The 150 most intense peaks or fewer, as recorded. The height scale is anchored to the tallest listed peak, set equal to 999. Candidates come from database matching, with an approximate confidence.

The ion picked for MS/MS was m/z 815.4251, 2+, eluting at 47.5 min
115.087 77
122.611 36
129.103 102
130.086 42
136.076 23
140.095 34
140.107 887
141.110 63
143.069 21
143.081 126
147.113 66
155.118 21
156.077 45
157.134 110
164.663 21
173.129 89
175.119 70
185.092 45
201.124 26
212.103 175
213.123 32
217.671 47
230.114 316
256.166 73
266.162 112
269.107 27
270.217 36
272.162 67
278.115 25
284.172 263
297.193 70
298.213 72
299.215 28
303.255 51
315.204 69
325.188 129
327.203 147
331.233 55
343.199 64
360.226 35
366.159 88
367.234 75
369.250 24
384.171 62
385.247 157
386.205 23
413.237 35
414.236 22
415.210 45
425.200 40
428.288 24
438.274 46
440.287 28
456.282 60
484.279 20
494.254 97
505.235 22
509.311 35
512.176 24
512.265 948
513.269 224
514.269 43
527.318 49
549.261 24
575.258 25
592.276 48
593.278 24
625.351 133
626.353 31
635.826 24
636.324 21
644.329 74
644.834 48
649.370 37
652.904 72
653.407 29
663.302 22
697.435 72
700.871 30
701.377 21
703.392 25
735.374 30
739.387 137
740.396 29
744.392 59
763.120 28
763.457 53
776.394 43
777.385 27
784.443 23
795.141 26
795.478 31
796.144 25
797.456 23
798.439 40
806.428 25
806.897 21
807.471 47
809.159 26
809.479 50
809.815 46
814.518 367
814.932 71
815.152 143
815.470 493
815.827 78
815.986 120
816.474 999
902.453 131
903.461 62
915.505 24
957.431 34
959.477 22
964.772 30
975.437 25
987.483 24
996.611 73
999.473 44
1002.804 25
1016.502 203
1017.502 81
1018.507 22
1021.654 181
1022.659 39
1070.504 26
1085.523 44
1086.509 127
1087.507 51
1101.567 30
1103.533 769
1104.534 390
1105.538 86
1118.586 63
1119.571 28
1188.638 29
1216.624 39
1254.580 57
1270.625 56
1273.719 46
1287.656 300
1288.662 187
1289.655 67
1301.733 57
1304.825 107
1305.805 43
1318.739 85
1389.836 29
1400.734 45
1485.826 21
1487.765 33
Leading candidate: AASLK(+56.03)SNYNLPMHK (0.90)
Formula: C72H116N20O21S
Precursor error: +0.7 ppm
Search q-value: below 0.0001
Protein's organism: Homo sapiens
Fragment assignments: 147.11 is y1 | 284.17 is y2 | 415.21 is y3 | 512.27 is y4 | 625.35 is y5 | 739.39 is y6 | 902.45 is y7 | 1016.50 is y8 | 1103.53 is y9 | 1287.66 is y10 | 644.33 is y10²⁺ | 1400.73 is y11 | 700.87 is y11²⁺ | 1487.77 is y12 | 744.39 is y12²⁺ | 143.08 is b2 | 230.11 is b3 | 343.20 is b4 | 527.32 is b5 | 1118.59 is b10 | 129.10 is y1-H2O | 130.09 is y1-NH3 | 266.16 is y2-H2O | 999.47 is y8-NH3 | 1085.52 is y9-H2O | 1086.51 is y9-NH3 | 1270.63 is y10-NH3 | 635.83 is y10-NH3²⁺ | 735.37 is y12-H2O²⁺ | 212.10 is b3-H2O | 325.19 is b4-H2O | 509.31 is b5-H2O | 987.48 is b9-H2O | 494.25 is b9-H2O²⁺ | 1101.57 is b10-NH3 | 115.09 is a2 | 315.20 is a4 | 806.43 is prec-H2O²⁺ | 173.13 is SL-CO internal | 201.12 is SL internal | 269.11 is MH internal | 270.22 is LK(+56.03)-CO internal | 272.16 is K(+56.03)S internal | 278.12 is NY internal | 298.21 is LK(+56.03) internal | 366.16 is PMH internal | 367.23 is SLK(+56.03)-H2O internal | 385.25 is SLK(+56.03) internal | 386.21 is K(+56.03)SN internal | 456.28 is ASLK(+56.03) internal | 136.08 is immonium Y | 299.22 is LK(+56.03) internal+i | 513.27 is y4+i | 514.27 is y4+2i | 626.35 is y5+i | 636.32 is y10-NH3²⁺+i | 644.83 is y10²⁺+i | 701.38 is y11²⁺+i | 740.40 is y6+i | 903.46 is y7+i | 1017.50 is y8+i | 1018.51 is y8+2i | 1087.51 is y9-NH3+i | 1104.53 is y9+i | 1105.54 is y9+2i | 1288.66 is y10+i | 1289.66 is y10+2i

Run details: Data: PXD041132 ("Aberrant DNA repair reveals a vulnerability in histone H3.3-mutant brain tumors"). Sample: Homo sapiens. Recorded for this sample: strain: U2OS; material: cells (histone gel bands from total extract). The proteins had been digested by trypsin. These are HCD spectra acquired on Q Exactive HF.